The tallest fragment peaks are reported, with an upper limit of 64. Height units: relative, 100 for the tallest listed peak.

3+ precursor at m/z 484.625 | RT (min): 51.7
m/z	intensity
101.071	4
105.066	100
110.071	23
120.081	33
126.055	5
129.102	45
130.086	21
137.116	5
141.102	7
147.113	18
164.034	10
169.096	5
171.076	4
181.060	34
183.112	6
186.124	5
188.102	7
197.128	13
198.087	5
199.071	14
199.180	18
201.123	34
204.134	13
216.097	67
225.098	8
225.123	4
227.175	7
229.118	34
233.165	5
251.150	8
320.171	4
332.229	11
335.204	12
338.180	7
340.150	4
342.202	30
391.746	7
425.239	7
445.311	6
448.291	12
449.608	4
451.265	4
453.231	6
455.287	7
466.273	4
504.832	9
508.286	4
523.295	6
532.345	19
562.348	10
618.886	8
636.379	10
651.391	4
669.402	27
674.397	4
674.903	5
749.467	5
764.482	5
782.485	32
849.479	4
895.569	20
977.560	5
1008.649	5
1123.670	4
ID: SQLDIIIHSLK(cam)K [0.75]
Measured neutral mass: 1450.853 Da
Peak annotations: 101.071 -> Imm-Q | 110.071 -> Imm-H | 129.102 -> y1-H2O | 130.086 -> y1-NH3 | 147.113 -> y1 | 183.112 -> internal-SL-H2O | 188.102 -> a2 | 198.087 -> b2-H2O | 199.071 -> b2-NH3 | 199.180 -> internal-II-CO | 201.123 -> internal-SL | 216.097 -> b2 | 225.098 -> internal-HS | 227.175 -> internal-II | 229.118 -> internal-LD | 251.150 -> internal-IH | 320.171 -> internal-IHS-H2O | 332.229 -> y2 | 335.204 -> y5 2+ | 338.180 -> internal-IHS | 342.202 -> internal-LDI | 391.746 -> y6 2+ | 445.311 -> y3 | 448.291 -> y7 2+ | 451.265 -> internal-IIHS | 455.287 -> internal-LDII | 504.832 -> y8 2+ | 523.295 -> internal-HSLK(cam) | 532.345 -> y4 | 562.348 -> y9 2+ | 618.886 -> y10 2+ | 651.391 -> y5-H2O | 669.402 -> y5 | 674.397 -> y11-NH3 2+ | 674.903 -> y11-NH3 2+ isotope | 764.482 -> y6-H2O | 782.485 -> y6 | 895.569 -> y7 | 1008.649 -> y8 | 1123.670 -> y9

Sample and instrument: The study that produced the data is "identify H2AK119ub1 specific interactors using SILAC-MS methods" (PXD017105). In terms of species, the sample is from Homo sapiens. Conditions of this sample: strain: HEK293T; material: nuclear extract pull-down; extract: mononucleosome pull-down, in-gel digest; bait: H2AK119ub1 mononucleosome and unmodified H2A mononucleosome mixed. Protease used: trypsin. Spectra from Q Exactive, fragmentation method HCD.